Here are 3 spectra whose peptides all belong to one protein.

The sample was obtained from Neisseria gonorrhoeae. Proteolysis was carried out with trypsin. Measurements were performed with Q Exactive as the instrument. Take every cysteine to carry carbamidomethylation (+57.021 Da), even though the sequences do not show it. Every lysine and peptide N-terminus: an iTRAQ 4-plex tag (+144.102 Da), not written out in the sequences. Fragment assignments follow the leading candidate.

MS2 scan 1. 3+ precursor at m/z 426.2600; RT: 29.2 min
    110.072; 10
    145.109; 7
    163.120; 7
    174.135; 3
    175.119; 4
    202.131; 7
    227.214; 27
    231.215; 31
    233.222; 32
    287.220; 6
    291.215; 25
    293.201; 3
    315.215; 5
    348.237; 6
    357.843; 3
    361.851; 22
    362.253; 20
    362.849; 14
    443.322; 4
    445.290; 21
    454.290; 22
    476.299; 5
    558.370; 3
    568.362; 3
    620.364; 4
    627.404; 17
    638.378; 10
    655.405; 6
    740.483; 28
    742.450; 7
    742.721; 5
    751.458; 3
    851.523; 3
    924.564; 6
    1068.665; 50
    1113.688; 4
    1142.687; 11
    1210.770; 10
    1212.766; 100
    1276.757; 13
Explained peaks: 291.215 y1, 362.253 y2, 202.131 b1, 315.215 b2, 655.405 b5, 445.290 y3-CH4SO, 558.370 y4-CH4SO, 454.290 b3-NH3, 638.378 b5-NH3, 751.458 b6-NH3, 851.523 b7-CH4SO, 174.135 a1, 287.220 a2, 443.322 a3, 627.404 a5, 145.109 whole tag
Putative peptide: GIRPSLM[+15.9949]AK
Match confidence: 0.99

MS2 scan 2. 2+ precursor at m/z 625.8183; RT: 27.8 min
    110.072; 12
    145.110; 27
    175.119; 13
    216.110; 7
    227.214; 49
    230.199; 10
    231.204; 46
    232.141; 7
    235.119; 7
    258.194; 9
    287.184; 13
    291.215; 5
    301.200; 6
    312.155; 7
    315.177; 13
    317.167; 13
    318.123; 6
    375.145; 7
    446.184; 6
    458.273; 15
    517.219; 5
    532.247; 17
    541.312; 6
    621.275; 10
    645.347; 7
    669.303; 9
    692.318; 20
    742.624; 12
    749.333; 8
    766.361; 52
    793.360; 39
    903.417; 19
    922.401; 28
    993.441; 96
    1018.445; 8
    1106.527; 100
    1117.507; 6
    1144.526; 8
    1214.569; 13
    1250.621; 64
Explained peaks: 175.119 y1, 621.275 y6, 692.318 y7, 793.360 y8, 922.401 y9, 993.441 y10, 258.194 b1, 458.273 b3, 318.123 y2-NH3, 375.145 y3-NH3, 446.184 y4-NH3, 517.219 y5-NH3, 541.312 b4-H2O, 230.199 a1, 1250.621 precursor, 145.110 whole tag
Putative peptide: IAETASAAGCR
Match confidence: 0.99

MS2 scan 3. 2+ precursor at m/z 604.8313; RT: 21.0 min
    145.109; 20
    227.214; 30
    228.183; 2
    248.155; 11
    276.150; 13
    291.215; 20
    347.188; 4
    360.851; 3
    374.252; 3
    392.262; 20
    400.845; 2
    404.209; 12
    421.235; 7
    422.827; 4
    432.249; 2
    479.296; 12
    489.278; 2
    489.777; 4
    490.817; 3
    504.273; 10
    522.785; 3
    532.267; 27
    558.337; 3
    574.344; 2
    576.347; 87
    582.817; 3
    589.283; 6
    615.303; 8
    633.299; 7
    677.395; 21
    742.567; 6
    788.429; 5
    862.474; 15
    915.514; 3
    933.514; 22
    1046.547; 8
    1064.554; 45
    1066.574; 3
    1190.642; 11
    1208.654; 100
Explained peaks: 291.215 y1, 392.262 y2, 479.296 y3, 576.347 y4, 677.395 y5, 862.474 y7, 933.514 y8, 276.150 b1, 347.188 b2, 404.209 b3, 532.267 b4, 374.252 y2-H2O, 558.337 y4-H2O, 788.429 y6-NH3, 615.303 b5-H2O, 248.155 a1, 504.273 a4, 1208.654 precursor, 145.109 whole tag
Putative peptide: MAGQTPSTK
Match confidence: 0.99

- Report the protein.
  Imidazoleglycerol-phosphate dehydratase (hisB, Q5F7D6).

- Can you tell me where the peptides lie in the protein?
  GIRPSLMAK (54-62), IAETASAAGCR (98-108), MAGQTPSTK (290-298).

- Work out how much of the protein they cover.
  Sequence coverage is 10% (29 of 303 residues).